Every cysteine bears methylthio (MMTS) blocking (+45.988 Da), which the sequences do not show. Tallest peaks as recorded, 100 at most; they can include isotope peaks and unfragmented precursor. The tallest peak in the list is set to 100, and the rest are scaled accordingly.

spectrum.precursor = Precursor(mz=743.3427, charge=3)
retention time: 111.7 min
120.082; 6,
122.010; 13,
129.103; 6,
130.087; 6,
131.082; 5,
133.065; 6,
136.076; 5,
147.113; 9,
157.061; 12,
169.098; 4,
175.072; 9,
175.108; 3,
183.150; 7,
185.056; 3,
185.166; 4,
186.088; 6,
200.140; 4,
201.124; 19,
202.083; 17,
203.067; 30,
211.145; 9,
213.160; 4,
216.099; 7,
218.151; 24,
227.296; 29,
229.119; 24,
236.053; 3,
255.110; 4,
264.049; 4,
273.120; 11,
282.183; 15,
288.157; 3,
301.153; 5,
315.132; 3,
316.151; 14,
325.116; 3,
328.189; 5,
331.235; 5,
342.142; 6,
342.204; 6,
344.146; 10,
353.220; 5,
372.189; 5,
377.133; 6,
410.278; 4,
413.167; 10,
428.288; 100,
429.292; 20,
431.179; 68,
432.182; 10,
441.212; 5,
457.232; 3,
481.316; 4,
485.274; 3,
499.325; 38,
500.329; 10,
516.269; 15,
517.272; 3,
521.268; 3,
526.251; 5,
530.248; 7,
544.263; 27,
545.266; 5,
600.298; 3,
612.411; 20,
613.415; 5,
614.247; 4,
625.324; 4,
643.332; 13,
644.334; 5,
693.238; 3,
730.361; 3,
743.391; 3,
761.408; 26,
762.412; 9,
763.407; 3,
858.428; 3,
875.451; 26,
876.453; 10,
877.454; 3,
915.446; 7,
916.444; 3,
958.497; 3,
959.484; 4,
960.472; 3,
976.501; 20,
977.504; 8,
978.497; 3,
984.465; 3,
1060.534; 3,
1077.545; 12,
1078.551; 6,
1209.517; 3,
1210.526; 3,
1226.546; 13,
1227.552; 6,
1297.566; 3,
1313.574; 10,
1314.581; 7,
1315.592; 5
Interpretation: SDLDIVSNASCTTNCLAPLAK (99%)
Precursor mass error: +3.1 ppm
Share of listed intensity explained: 85%
Bonds covered: 18 of 20
Order not fixed by the main ion series: S1-D2, N8-A9
Peak annotations: 147.113 = y1+ | 218.151 = y2+ | 331.235 = y3+ | 428.288 = y4+ | 499.325 = y5+ | 612.411 = y6+ | 761.408 = y7+ | 875.451 = y8+ | 976.501 = y9+ | 1077.545 = y10+ | 1226.546 = y11+ | 1313.574 = y12+ | 203.067 = b2+ | 316.151 = b3+ | 431.179 = b4+ | 544.263 = b5+ | 643.332 = b6+ | 730.361 = b7+ | 915.446 = b9+ | 129.103 = y1-H2O+ | 130.087 = y1-NH3+ | 200.140 = y2-H2O+ | 201.124 = y2-NH3+ | 410.278 = y4-H2O+ | 858.428 = y8-NH3+ | 1209.517 = y11-NH3+ | 185.056 = b2-H2O+ | 413.167 = b4-H2O+ | 526.251 = b5-H2O+ | 625.324 = b6-H2O+ | 984.465 = b10-H2O+ | 175.072 = a2+ | 288.157 = a3+ | 516.269 = a5+ | 169.098 = int AP | 183.150 = int PL-CO | 185.166 = int IV-CO | 186.088 = int NA | 202.083 = int SN | 211.145 = int PL | 213.160 = int IV | 216.099 = int TN | 229.119 = int DL | 236.053 = int NC-CO | 255.110 = int SNA-H2O | 264.049 = int NC | 273.120 = int SNA | 282.183 = int LAP | 301.153 = int VSN | 328.189 = int DIV | 342.204 = int LDI | 344.146 = int DLD | 353.220 = int APLA | 372.189 = int VSNA | 377.133 = int NCL | 457.232 = int DLDI | 429.292 = y4+ isotope | 432.182 = b4+ isotope | 500.329 = y5+ isotope | 517.272 = a5+ isotope | 545.266 = b5+ isotope | 613.415 = y6+ isotope | 644.334 = b6+ isotope | 762.412 = y7+ isotope | 876.453 = y8+ isotope | 877.454 = y8+ 2nd isotope | 916.444 = b9+ isotope | 977.504 = y9+ isotope | 1078.551 = y10+ isotope | 1210.526 = y11-NH3+ isotope | 1227.552 = y11+ isotope | 1314.581 = y12+ isotope | 1315.592 = y12+ 2nd isotope

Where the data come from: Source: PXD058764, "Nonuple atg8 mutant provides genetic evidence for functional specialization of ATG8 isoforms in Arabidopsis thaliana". The sample was prepared from Arabidopsis thaliana. The proteins had been digested by trypsin. Fragmentation by HCD; spectra measured on Orbitrap Exploris 480.